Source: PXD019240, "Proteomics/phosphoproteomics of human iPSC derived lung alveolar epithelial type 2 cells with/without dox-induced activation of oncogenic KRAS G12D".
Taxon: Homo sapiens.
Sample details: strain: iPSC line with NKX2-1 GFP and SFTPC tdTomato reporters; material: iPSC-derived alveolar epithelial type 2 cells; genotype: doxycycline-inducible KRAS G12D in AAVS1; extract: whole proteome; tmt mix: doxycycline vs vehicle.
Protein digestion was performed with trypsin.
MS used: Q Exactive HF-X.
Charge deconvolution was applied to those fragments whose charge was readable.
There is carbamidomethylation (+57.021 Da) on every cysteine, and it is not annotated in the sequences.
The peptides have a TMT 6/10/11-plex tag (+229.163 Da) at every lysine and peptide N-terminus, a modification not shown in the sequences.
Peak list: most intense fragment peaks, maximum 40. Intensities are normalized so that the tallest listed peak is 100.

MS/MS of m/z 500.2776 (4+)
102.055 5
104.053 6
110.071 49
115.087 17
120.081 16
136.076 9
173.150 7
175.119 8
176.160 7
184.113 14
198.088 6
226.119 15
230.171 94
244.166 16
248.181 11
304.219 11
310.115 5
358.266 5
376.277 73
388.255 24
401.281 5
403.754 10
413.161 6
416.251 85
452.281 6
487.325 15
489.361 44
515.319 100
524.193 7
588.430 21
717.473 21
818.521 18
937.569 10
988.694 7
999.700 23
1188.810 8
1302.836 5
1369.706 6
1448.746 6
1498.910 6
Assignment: WVPQMGDHTEVLK, probability 99%
Formula: C85[13C]8H146N20[15N]2O24S
Precursor error: +0.1 ppm
Intensity explained: 74%
Protein's organism: Homo sapiens
Assigned peaks:
ion	m/z
b_2	515.319
whole tag	230.171
b_1	416.251
y_1	376.277
immonium H	110.071
y_2	489.361
a_1	388.255
y_3	588.430
y_4	717.473
y_5	818.521
int. PQ	226.119
a_2	487.325
y_6-H2O	937.569
immonium M	104.053
y_10-NH3	1369.706
int. GDH	310.115
immonium E	102.055
y_1-H2O	358.266